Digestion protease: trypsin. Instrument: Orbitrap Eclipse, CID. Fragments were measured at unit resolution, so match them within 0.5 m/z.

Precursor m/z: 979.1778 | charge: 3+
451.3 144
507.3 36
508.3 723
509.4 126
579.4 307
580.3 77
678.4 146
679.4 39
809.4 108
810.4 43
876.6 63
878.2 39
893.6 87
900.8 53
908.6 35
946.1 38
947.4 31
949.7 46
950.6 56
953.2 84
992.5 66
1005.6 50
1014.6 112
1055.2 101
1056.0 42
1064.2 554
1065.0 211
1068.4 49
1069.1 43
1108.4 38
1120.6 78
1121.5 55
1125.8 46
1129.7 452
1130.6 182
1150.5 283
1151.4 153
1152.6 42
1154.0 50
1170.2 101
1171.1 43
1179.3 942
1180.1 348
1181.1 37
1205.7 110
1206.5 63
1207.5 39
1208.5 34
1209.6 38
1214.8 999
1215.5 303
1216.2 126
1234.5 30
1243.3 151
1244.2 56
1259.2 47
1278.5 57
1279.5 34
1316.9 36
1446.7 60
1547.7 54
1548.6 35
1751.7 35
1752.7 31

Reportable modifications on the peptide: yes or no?
Yes, it is modified: a TMTpro tag on the N-terminus, carbamidomethylation on C4 and a TMTpro tag on K22.

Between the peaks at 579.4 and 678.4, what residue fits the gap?
Peak-to-peak difference 99.0; matches valine (V), residue mass 99.1.

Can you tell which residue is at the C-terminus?
Lysine, written K.

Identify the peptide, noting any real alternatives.
[+304.2071]-LDIC[+57.0215]GEGTPQATGFFEVMVAGK[+304.2071]
Posterior probability: 99%

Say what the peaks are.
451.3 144 y1
507.3 36 ?
508.3 723 y2
509.4 126 y2 M+1
579.4 307 y3
580.3 77 y3 M+1
678.4 146 y4
679.4 39 y4 M+1
809.4 108 y5
810.4 43 y5 M+1
876.6 63 b14(2+)
878.2 39 ?
893.6 87 y14(2+)
900.8 53 ?
908.6 35 y6
946.1 38 ?
947.4 31 ?
949.7 46 ?
950.6 56 ?
953.2 84 ?
992.5 66 b6
1005.6 50 b16-H2O(2+)
1014.6 112 b16(2+)
1055.2 101 b17-H2O(2+)
1056.0 42 ?
1064.2 554 b17(2+)
1065.0 211 ?
1068.4 49 ?
1069.1 43 ?
1108.4 38 ?
1120.6 78 b18-H2O(2+)
1121.5 55 ?
1125.8 46 ?
1129.7 452 b18(2+)
1130.6 182 ?
1150.5 283 b8
1151.4 153 b8 M+1
1152.6 42 ?
1154.0 50 ?
1170.2 101 b19-H2O(2+)
1171.1 43 ?
1179.3 942 b19(2+)
1180.1 348 ?
1181.1 37 ?
1205.7 110 b20-H2O(2+)
1206.5 63 ?
1207.5 39 ?
1208.5 34 ?
1209.6 38 ?
1214.8 999 b20(2+)
1215.5 303 ?
1216.2 126 ?
1234.5 30 ?
1243.3 151 b21(2+)
1244.2 56 ?
1259.2 47 ?
1278.5 57 ?
1279.5 34 ?
1316.9 36 ?
1446.7 60 b11
1547.7 54 b12
1548.6 35 b12 M+1
1751.7 35 b14
1752.7 31 b14 M+1